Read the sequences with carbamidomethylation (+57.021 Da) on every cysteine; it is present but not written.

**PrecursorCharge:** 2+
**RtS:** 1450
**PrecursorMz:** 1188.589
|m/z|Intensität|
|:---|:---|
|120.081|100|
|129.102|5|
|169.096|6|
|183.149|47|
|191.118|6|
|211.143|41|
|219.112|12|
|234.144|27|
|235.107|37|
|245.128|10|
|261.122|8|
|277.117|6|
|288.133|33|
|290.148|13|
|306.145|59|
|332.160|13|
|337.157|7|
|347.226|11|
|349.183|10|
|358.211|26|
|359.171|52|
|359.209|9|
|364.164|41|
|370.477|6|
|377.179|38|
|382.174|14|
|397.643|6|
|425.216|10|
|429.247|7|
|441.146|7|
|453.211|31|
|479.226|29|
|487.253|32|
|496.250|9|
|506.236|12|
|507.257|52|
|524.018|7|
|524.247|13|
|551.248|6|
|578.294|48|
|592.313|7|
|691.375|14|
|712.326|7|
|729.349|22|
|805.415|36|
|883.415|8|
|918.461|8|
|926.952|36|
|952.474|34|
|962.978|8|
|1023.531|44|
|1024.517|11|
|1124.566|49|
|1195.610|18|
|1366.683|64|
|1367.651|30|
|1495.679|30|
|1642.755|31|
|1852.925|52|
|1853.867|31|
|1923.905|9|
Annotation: 120.081 (Imm-F); 1366.683 (y13); 306.145 (internal-SFA); 507.257 (y4); 1852.925 (y17); 1124.566 (y10); 578.294 (y5); 183.149 (internal-PL-28); 1023.531 (y9); 211.143 (internal-PL); 364.164 (b3-18); 377.179 (internal-SFAA); 235.107 (b2); 805.415 (y7); 926.952 (y17(2+)); 952.474 (y8); 288.133 (internal-SFA-18); 487.253 (internal-PLFE); 453.211 (b4); 1642.755 (y15); 234.144 (y2); 358.211 (internal-PLF); 1195.610 (y11); 691.375 (y6); 382.174 (b3); 524.247 (b5); 290.148 (internal-FAA); 219.112 (internal-FA); 506.236 (b5-18); 347.226 (y3); 425.216 (a4); 496.250 (a5); 918.461 (y17-17(2+)); 429.247 (internal-APLF); 169.096 (internal-AP); 191.118 (internal-FA-28); 277.117 (internal-FE); 129.102 (y1-18)
Potential peptides:
1. FSFAAPLFEGNATAFNLACLSK 99%
Bond coverage: 16 of 21
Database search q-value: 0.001
Protein match: AMP-dependent synthetase/ligase domain-containing protein (DDB_G0284963, Q54NV9)
Protein's organism: Dictyostelium discoideum

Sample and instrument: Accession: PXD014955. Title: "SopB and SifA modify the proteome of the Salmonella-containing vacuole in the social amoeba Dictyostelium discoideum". Species listed for the study: Dictyostelium discoideum and Salmonella enterica subsp. enterica serovar Typhimurium str. 14028S. Experimental condition: fraction: gel slice 6. Proteins were subjected to digestion with trypsin. Instrument: Q Exactive; fragmentation: HCD.